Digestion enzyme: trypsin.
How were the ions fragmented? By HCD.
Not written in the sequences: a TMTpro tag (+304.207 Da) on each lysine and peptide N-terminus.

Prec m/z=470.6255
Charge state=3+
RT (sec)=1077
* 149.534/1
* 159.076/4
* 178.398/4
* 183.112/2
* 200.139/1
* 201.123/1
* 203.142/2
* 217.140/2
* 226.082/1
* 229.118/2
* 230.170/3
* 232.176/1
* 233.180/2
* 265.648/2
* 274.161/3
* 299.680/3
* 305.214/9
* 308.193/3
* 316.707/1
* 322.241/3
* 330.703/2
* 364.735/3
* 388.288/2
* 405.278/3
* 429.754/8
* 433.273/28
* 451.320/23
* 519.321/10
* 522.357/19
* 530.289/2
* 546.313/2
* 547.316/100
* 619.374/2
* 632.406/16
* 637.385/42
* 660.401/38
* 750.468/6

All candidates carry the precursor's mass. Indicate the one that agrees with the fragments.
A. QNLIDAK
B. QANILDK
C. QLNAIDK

A
Matched b and y fragment ions: 7 for A, 2 for B and 4 for C.

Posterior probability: 99%
Labelled peaks:
547.32  b2
637.39  y3
660.40  b3
433.27  b1
451.32  y1
522.36  y2
632.41  a3
519.32  a2
305.21  tag ion
750.47  y4
405.28  a1
619.37  y3-H2O
530.29  b2-NH3
229.12  int. ID
201.12  int. ID-CO